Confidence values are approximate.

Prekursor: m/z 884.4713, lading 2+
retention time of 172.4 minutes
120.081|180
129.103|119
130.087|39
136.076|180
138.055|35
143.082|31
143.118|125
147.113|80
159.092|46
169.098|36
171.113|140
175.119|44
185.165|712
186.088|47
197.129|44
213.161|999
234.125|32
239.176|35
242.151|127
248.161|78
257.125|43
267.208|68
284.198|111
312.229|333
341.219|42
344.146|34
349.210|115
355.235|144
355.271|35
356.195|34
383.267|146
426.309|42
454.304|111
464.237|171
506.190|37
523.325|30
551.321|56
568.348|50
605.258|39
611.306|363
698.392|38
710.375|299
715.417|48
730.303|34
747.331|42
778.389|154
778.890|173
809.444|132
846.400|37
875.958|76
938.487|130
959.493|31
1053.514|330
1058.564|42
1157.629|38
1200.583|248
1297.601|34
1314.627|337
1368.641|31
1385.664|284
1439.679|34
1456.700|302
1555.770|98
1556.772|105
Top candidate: VLVAANFDEVVFDTTK
ID confidence: 0.99
Alternative assignments: -
Share of listed intensity explained: 91%
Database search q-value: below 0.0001
Measured neutral mass: 1766.928 Da
Order not fixed by the main ion series: V1-L2
Peaks accounted for: 147.113 -> y1, 248.161 -> y2, 349.210 -> y3, 464.237 -> y4, 611.306 -> y5, 710.375 -> y6, 809.444 -> y7, 938.487 -> y8, 1053.514 -> y9, 1200.583 -> y10, 1314.627 -> y11, 1385.664 -> y12, 1456.700 -> y13, 1555.770 -> y14, 778.389 -> y14++, 213.161 -> b2, 312.229 -> b3, 383.267 -> b4, 454.304 -> b5, 568.348 -> b6, 715.417 -> b7, 959.493 -> b9, 1058.564 -> b10, 1157.629 -> b11, 129.103 -> y1-H2O, 130.087 -> y1-NH3, 1297.601 -> y11-NH3, 1368.641 -> y12-NH3, 1439.679 -> y13-NH3, 551.321 -> b6-NH3, 698.392 -> b7-NH3, 185.165 -> a2, 355.271 -> a4, 426.309 -> a5, 875.958 -> precursor-NH3++, 143.082 -> int. AA, 143.118 -> int. VA-CO, 171.113 -> int. VA, 186.088 -> int. AN, 242.151 -> int. VAA, 257.125 -> int. AAN, 284.198 -> int. LVA, 344.146 -> int. DEV, 355.235 -> int. LVAA, 356.195 -> int. VAAN, 506.190 -> int. NFDE, 120.081 -> F immonium, 778.890 -> y14++ isotope, 1556.772 -> y14 isotope

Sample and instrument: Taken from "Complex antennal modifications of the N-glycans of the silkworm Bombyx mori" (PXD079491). This one is from Bombyx mori. Conditions of this sample: extract: HILIC glycopeptide enrichment, trypsin in-solution digest. The proteins underwent trypsin digestion. Spectra were recorded on Q Exactive HF using HCD fragmentation.